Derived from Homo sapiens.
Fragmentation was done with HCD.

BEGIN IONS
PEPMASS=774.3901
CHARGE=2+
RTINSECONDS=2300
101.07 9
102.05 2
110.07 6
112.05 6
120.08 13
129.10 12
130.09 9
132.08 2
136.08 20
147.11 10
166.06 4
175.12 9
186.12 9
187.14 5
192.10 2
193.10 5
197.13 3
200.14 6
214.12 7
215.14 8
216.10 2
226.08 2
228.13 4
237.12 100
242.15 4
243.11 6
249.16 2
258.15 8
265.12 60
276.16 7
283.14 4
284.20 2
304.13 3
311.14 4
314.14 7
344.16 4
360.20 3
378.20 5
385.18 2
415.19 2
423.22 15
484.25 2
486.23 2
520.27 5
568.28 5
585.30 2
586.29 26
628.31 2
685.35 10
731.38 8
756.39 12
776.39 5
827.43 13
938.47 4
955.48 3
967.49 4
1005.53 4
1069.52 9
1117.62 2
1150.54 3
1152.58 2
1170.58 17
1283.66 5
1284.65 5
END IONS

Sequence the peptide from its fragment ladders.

Precursor m/z 774.3901 at 2+ works out to 1546.766 Da neutral mass.

The y-ion series, read from the C-terminus, with a start of 19.018 (water plus a proton):
y1 147.11: +128.09 = K
y2 276.16: +129.05 = E
y3 423.22: +147.06 = F
y4 586.29: +163.07 = Y
y5 685.35: +99.06 = V
y6 756.39: +71.04 = A
y7 827.43: +71.04 = A
y8 955.48: +128.05 = Q
y9 1069.52: +114.04 = N
y10 1170.58: +101.06 = T
y11 1283.66: +113.08 = L/I
Step from the final y ion to the whole peptide (MH+): 264.11 = a gap, perhaps T + Y

Series: b; read from: N-terminus; start: a proton (1.007):
b2 265.12: +264.11 = a gap, perhaps T + Y
b3 378.20: +113.08 = L/I

These singly charged ions give only part of the sequence: [264.11]LTNQAAVYFEK. Leu and Ile weigh the same, so both are written L.

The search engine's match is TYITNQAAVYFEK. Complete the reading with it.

264.11 = TY (calculated 264.111)
The whole peptide comes to 1546.767 Da, against 1546.766 measured.

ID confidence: 0.99
Matched peaks: 237.12 -> a2 | 265.12 -> b2 | 586.29 -> y4 | 136.08 -> imm Y | 1170.58 -> y10 | 423.22 -> y3 | 120.08 -> imm F | 827.43 -> y7 | 756.39 -> y6 | 129.10 -> y1-H2O | 685.35 -> y5 | 147.11 -> y1 | 1069.52 -> y9 | 130.09 -> y1-NH3 | 101.07 -> imm Q | 258.15 -> y2-H2O | 215.14 -> internal IT | 276.16 -> y2 | 314.14 -> internal NQA | 243.11 -> internal NQ | 378.20 -> b3 | 1284.65 -> y11 13C | 187.14 -> internal IT-CO | 568.28 -> y4-H2O | 1283.66 -> y11 | 242.15 -> internal AAV | 344.16 -> internal TNQ | 311.14 -> internal YF | 283.14 -> internal YF-CO | 197.13 -> internal IT-H2O | 955.48 -> y8 | 360.20 -> b3-H2O | 415.19 -> internal TNQA | 216.10 -> internal TN | 102.05 -> imm E